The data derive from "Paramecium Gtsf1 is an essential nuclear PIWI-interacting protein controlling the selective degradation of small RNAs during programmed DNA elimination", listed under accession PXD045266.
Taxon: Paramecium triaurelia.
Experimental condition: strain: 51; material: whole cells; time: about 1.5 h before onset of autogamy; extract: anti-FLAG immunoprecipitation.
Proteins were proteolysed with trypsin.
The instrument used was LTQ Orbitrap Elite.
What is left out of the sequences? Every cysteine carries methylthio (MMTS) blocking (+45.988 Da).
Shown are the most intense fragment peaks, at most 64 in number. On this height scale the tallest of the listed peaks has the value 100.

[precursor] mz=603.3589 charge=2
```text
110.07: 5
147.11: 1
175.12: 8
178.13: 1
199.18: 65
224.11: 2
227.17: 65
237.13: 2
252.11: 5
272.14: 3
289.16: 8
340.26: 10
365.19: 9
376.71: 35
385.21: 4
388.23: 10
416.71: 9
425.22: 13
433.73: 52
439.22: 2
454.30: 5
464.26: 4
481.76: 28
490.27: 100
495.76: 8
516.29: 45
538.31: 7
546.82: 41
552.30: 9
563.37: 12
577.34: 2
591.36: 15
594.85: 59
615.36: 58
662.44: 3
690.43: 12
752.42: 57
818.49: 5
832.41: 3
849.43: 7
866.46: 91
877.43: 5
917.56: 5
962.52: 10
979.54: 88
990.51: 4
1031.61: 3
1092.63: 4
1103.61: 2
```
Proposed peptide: LIINHVQVNR
Estimated confidence: 0.99
Modified residues: none; Chemical formula: C53H92N18O14; Error: -0.7 ppm; Share of listed intensity explained: 95%; Bond coverage: 9 of 9; Order not fixed by the main ion series: none
Fragment annotation: y1 +R 175.12, y2 +N 289.16, y3 +V 388.23, y4 +Q 516.29, y5 +V 615.36, y6 +H 752.42, y6++ 376.71, y7 +N 866.46, y7++ 433.73, y8 +I 979.54, y8++ 490.27, y9 +I 1092.63, y9++ 546.82, b2 +LI 227.17, b3 +I 340.26, b4 +N 454.30, b5 +H 591.36, b6 +V 690.43, b7 +Q 818.49, b8 +V 917.56, b9 +N 1031.61, y2-NH3 272.14, y7-NH3 849.43, y7-NH3++ 425.22, y8-NH3 962.52, y8-NH3++ 481.76, y9-NH3++ 538.31, a2 199.18, a5 563.37, a6 662.44, prec-NH3++ 594.85, internal NH-CO 224.11, internal HV 237.13, internal NH 252.11, internal INH 365.19, internal INHV 464.26, H immonium 110.07